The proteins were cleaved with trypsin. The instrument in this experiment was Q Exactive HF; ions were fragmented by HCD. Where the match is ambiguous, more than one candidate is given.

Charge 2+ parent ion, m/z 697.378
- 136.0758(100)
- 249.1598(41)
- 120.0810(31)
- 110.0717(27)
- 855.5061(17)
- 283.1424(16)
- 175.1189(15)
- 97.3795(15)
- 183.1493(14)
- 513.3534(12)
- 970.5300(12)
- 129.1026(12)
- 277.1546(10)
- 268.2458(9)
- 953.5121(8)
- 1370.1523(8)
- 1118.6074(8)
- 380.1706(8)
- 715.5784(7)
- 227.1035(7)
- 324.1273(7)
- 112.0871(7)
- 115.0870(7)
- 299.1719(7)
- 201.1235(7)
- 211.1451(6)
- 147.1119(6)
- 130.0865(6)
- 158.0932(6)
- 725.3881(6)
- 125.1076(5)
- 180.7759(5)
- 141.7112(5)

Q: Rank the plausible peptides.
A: LYFDLNDRPLK
Confidence: near certain

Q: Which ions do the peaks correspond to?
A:
m/z 136.0758: Y immonium
m/z 249.1598: a(2)+
m/z 120.0810: F immonium
m/z 855.5061: y(7)+
m/z 183.1493: int(PL-CO)
m/z 513.3534: y(4)+
m/z 970.5300: y(8)+
m/z 129.1026: y(1)-H2O+
m/z 277.1546: b(2)+
m/z 953.5121: y(8)-NH3+
m/z 112.0871: R-NH3 immonium
m/z 211.1451: int(PL)
m/z 147.1119: y(1)+
m/z 130.0865: y(1)-NH3+
m/z 725.3881: y(6)-NH3+